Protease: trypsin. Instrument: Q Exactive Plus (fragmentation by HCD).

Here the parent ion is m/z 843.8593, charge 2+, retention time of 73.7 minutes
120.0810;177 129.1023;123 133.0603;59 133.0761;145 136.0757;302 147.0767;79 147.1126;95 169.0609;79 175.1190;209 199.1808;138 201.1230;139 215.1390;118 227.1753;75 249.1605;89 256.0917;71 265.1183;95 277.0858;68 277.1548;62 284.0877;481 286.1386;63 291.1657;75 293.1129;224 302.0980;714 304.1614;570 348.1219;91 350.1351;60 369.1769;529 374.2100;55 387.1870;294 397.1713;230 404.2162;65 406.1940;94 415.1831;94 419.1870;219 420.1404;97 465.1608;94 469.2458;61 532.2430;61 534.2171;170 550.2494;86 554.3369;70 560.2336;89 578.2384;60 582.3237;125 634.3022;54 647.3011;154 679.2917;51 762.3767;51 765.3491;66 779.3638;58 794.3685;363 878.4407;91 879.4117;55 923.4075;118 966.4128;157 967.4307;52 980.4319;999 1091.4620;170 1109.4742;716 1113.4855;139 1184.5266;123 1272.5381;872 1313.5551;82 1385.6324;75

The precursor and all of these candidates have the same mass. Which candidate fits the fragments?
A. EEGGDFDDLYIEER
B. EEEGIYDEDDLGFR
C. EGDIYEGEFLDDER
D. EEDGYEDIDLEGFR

The answer is EGDIYEGEFLDDER, option C.

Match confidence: 0.99
Annotated peaks: 120.0810 imm F, 136.0757 imm Y, 169.0609 b2-H2O, 175.1190 y1, 249.1605 internal IY-CO, 265.1183 internal YE-CO, 277.1548 internal IY, 284.0877 b3-H2O, 286.1386 internal GDI, 293.1129 internal YE, 302.0980 b3, 304.1614 y2, 350.1351 internal YEG, 387.1870 a4, 397.1713 b4-H2O, 406.1940 internal IYE, 415.1831 b4, 419.1870 y3, 534.2171 y4, 560.2336 b5-H2O, 647.3011 y5, 794.3685 y6, 923.4075 y7, 980.4319 y8, 1091.4620 y9-H2O, 1109.4742 y9, 1272.5381 y10, 1385.6324 y11